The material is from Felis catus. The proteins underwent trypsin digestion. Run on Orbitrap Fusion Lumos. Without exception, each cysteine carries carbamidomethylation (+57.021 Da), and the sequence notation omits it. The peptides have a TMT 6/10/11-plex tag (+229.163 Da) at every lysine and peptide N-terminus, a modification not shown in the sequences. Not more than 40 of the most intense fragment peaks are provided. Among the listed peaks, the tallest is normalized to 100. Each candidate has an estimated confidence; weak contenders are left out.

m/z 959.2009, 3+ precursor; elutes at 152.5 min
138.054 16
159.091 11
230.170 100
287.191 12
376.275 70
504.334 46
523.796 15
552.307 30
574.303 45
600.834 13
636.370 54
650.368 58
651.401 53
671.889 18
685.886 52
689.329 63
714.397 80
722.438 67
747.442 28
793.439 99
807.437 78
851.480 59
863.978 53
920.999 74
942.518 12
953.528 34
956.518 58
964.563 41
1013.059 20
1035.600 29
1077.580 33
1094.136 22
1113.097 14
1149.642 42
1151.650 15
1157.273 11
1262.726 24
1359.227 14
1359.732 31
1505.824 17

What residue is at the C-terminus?
Lysine, written K.

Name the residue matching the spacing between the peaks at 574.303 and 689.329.
The gap equals 115.026 and corresponds to aspartate (D), which has a residue mass of 115.027.

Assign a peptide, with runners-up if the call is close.
GATDDKGPVAGWLNALEAFQK - confident

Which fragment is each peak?
159.091 -> Imm-W; 230.170 -> cleaved tag; 287.191 -> b1+; 376.275 -> y1+; 504.334 -> y2+; 523.796 -> b6++; 552.307 -> b7++; 574.303 -> b4+; 600.834 -> b8++; 650.368 -> b9++; 651.401 -> y3+; 685.886 -> b10++; 689.329 -> b5+; 714.397 -> b11++; 722.438 -> y4+; 807.437 -> b12++; 851.480 -> y5+; 863.978 -> b13++; 920.999 -> b14++; 953.528 -> parent-NH3+++; 956.518 -> b15++; 964.563 -> y6+; 1013.059 -> b16++; 1035.600 -> y7+; 1077.580 -> b17++; 1094.136 -> y16++; 1113.097 -> b18++; 1149.642 -> y8+; 1151.650 -> y17++; 1262.726 -> y9+; 1505.824 -> y11+

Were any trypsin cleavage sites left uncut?
1, on the C-terminal side of K6.

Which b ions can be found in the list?
b1, b4, b5, b6, b7, b8, b9, b10, b11, b12, b13, b14, b15, b16, b17 and b18.